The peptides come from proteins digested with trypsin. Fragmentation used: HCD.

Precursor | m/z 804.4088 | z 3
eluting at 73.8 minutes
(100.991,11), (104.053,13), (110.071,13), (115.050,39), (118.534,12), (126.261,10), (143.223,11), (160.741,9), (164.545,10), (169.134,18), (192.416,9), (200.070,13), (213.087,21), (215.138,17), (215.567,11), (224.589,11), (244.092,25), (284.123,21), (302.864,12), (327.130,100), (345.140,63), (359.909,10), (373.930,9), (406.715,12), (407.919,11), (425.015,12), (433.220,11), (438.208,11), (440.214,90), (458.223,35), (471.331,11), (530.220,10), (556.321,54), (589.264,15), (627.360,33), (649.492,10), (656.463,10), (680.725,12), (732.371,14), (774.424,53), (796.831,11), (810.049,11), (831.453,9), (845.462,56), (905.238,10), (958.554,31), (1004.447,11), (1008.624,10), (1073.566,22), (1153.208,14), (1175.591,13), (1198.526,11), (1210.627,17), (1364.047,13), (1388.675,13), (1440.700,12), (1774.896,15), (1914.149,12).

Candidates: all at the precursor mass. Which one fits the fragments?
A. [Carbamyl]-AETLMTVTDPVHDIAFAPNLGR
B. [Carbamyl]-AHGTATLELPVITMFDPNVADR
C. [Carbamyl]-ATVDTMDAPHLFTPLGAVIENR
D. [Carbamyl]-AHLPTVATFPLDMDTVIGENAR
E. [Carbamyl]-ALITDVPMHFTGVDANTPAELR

A, i.e. [Carbamyl]-AETLMTVTDPVHDIAFAPNLGR. Compare the matched b and y ions: 12 for A, 1 for B, 1 for C, 1 for D and 1 for E.

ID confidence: 0.99
Annotation: [(104.053, "immonium M"), (110.071, "immonium H"), (115.050, "b1"), (213.087, "DP internal"), (215.138, "TL internal"), (244.092, "b2"), (327.130, "b3-18"), (345.140, "b3"), (440.214, "b4-18"), (458.223, "b4"), (556.321, "y5"), (589.264, "b5"), (627.360, "y6"), (774.424, "y7"), (845.462, "y8"), (958.554, "y9"), (1073.566, "y10"), (1210.627, "y11")]